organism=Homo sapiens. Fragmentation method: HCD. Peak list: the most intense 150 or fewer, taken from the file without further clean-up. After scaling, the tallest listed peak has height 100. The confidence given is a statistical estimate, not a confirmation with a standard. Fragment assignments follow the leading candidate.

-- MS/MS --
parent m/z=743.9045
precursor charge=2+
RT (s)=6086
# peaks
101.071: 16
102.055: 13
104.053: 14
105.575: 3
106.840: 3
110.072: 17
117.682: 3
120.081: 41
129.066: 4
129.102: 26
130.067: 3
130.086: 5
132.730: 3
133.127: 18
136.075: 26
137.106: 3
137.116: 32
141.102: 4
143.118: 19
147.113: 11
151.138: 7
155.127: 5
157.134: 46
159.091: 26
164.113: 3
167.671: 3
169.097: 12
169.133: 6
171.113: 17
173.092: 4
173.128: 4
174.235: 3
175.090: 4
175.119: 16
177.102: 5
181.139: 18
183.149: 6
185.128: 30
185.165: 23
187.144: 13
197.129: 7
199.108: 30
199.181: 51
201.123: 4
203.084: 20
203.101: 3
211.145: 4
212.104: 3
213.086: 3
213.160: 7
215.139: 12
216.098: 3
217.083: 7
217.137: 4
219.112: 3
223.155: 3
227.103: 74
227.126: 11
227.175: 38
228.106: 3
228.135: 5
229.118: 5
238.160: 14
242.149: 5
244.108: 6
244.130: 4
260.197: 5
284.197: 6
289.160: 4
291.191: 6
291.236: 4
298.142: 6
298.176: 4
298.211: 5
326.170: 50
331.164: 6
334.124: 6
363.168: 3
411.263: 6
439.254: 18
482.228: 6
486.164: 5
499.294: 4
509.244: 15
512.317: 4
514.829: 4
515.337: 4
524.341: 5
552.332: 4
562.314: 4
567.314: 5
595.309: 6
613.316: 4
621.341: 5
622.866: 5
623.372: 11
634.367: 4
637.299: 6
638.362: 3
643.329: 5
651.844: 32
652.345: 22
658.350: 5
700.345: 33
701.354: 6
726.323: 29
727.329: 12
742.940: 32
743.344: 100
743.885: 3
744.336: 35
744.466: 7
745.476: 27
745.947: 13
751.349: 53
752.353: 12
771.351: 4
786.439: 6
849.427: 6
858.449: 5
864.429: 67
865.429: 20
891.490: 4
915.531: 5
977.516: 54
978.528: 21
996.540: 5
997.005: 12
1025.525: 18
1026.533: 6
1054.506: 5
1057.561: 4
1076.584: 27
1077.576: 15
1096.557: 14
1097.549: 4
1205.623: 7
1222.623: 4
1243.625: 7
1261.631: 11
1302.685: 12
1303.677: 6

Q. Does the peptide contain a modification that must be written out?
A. Modifications to report: none.

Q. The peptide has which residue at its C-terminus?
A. R, arginine.

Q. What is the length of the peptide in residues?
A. The peptide is 13 residues long.

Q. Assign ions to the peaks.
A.
* 175.119 = y1 +R
* 289.160 = y2 +N
* 509.244 = y4 +GY
* 637.299 = y5 +Q
* 751.349 = y6 +N
* 864.429 = y7 +L
* 977.516 = y8 +L
* 1076.584 = y9 +V
* 1205.623 = y10 +E
* 1302.685 = y11 +P
* 651.844 = y11^2+
* 185.128 = b2 +LA
* 623.372 = b6
* 643.329 = y11-NH3^2+
* 157.134 = a2
* 298.142 = int. APE
* 326.170 = int. PEV
* 439.254 = int. PEVL
* 101.071 = Imm-Q
* 102.055 = Imm-E
* 136.075 = Imm-Y
* 652.345 = y11^2+ iso1
* 752.353 = y6 iso1
* 865.429 = y7 iso1
* 1303.677 = y11 iso1

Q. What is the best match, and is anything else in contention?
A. LAPEVLLNQGYNR
Chance of being right: 0.99
Next best: nothing close

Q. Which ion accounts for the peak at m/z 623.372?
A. The peak at m/z 623.372 is b6: the first 6 residues (LAPEVL), charge 1+.

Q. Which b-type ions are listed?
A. b2 and b6.